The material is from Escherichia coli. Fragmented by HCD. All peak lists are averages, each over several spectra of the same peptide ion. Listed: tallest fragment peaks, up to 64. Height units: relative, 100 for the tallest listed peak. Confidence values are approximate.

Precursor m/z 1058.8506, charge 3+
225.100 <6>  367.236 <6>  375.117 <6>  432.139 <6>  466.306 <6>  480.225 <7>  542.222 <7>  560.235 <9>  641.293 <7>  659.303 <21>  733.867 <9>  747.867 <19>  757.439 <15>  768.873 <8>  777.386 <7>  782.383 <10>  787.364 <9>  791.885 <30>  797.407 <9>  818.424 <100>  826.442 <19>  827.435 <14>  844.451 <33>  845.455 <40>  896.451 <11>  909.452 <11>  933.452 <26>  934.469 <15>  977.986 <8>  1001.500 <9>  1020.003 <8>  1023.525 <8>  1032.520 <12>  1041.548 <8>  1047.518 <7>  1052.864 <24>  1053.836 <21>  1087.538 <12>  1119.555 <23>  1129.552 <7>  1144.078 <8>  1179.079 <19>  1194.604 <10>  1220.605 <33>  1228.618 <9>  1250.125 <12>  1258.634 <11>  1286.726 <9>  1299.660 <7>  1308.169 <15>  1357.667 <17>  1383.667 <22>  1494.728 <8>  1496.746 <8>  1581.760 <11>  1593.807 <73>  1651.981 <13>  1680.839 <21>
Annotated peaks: y4 = 480.225; y7 = 818.424; y8 = 933.452; y9 = 1032.520; y10 = 1119.555; y11 = 1220.605; y12 = 1383.667; y13 = 1496.746; y14 = 1593.807; y14^2 = 797.407; y15 = 1680.839; y16^2 = 909.452; y20^2 = 1087.538; y21^2 = 1144.078; y22^2 = 1194.604; y23^2 = 1258.634; y24^2 = 1308.169; b4 = 375.117; b5 = 432.139; b6 = 560.235; b7 = 659.303; b8 = 787.364; b10 = 1001.500; b12 = 1129.552; b13 = 1228.618; b14 = 1357.667; b15 = 1494.728; b15^2 = 747.867; b16 = 1581.760; b18^2 = 896.451; b19^2 = 977.986; b23^2 = 1179.079; y23-NH3^2 = 1250.125; y24-NH3^2 = 1299.660; b6-H2O = 542.222; b7-H2O = 641.293; b16-H2O^2 = 782.383; b20-NH3^2 = 1020.003; prec-H2O^3 = 1052.864; internal HS = 225.100; y8+i = 934.469
Call: DSGDGKVQTLGAVEHSPLYTSVDPLQSMSR
Posterior probability: 99%
Modifications: none
Theoretical neutral mass: 3173.5299 Da
Protein match: Metalloprotease TldD (tldD, P0AGG8)
Taxon: Escherichia coli
Order not shown by the fragments: D1-D4, G11-A12, P24-Q26, S27-R30